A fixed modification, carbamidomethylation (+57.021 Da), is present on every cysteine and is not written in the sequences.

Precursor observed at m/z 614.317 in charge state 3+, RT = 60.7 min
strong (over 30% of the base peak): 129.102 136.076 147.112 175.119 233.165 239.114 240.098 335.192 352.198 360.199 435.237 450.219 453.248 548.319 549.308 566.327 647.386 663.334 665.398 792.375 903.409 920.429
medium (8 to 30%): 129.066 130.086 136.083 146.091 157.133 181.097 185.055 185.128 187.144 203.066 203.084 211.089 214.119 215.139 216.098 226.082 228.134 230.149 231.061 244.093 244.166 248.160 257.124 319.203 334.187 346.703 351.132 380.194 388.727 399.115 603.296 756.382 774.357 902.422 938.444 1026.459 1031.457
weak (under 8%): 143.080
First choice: TLHTIVQQQENVDSTK
Estimated confidence: firm, 99%
Other contenders: none found
Mods: none
Formula: C77H129N23O29
Matched intensity: 65%
Organism: Glycine max
Peaks accounted for: 129.102 y1-H2O; 130.086 y1-NH3; 147.112 y1; 185.055 int(DS-H2O); 187.144 a2; 203.066 int(DS); 214.119 int(NV); 215.139 b2; 216.098 int(EN-CO); 226.082 int(EN-H2O); 228.134 int(VQ); 230.149 y2-H2O; 239.114 int(HT); 244.093 int(EN); 248.160 y2; 257.124 int(QQ); 334.187 b3-H2O; 335.192 y3; 352.198 b3; 435.237 b4-H2O; 450.219 y4; 453.248 b4; 548.319 b5-H2O; 566.327 b5; 647.386 b6-H2O; 663.334 y6; 665.398 b6; 774.357 y7-H2O; 792.375 y7; 902.422 y8-H2O; 903.409 y8-NH3; 920.429 y8; 1031.457 y9-NH3

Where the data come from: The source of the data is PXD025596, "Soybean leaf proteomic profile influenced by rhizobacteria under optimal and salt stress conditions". Species of origin: Glycine max. Leaf protein extracted with a plant total protein kit after methanol/acetone washes, tryptic digestion, shotgun LC-MS/MS on Orbitrap, Mascot search against soybean RefSeq. The sample: material: leaf; setting: growth chamber, vermiculite; time: 28 days after planting. Digestion protease: trypsin. MS used: Q Exactive HF.